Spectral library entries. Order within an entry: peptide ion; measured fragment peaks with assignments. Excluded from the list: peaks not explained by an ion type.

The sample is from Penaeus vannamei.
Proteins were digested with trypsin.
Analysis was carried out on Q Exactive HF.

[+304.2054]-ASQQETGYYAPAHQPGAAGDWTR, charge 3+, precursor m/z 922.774
• 110.071 (442) = imm(H)
• 136.076 (453) = imm(Y)
• 175.119 (133) = y1
• 266.124 (144) = int. HQ
• 306.154 (77) = int. PAH
• 376.243 (212) = b1
• 434.214 (105) = int. PAHQ
• 462.246 (277) = y3
• 520.745 (36) = y10-H2O^2+
• 591.333 (65) = b3
• 598.277 (36) = y11^2+
• 598.778 (40) = y11^2+ isotope
• 634.288 (38) = y5
• 682.327 (66) = y13^2+
• 705.330 (54) = y6
• 719.395 (72) = b4
• 833.389 (81) = y8
• 848.434 (91) = b5
• 854.905 (40) = b13^2+
• 913.410 (43) = y9-NH3
• 918.947 (59) = b14^2+
• 930.441 (999) = y9
• 949.492 (55) = b6
• 1006.503 (181) = b7
• 1041.474 (100) = y10-NH3
• 1058.499 (135) = y10
• 1169.565 (217) = b8
• 1195.562 (83) = y11
• 1266.609 (64) = y12
• 1332.627 (116) = b9
• 1363.648 (153) = y13
• 1403.671 (174) = b10
• 1571.767 (47) = b12
Confidence: near certain

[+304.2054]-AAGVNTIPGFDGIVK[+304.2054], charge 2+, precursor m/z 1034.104
• 268.165 (210) = int. IPG
• 305.209 (341) = cleaved tag
• 348.249 (89) = a1
• 376.246 (881) = b1
• 417.175 (185) = int. PGFD
• 419.291 (149) = a2
• 447.282 (372) = b2
• 451.315 (999) = y1
• 474.197 (147) = int. PGFDG
• 504.307 (372) = b3
• 550.383 (240) = y2
• 575.381 (185) = a4
• 587.279 (173) = int. PGFDGI
• 603.370 (308) = b4
• 717.417 (301) = b5
• 720.496 (327) = y4
• 800.453 (302) = b6-H2O
• 818.468 (545) = b6
• 913.539 (315) = b7-H2O
• 931.553 (458) = b7
• 1136.659 (572) = y8
Confidence: near certain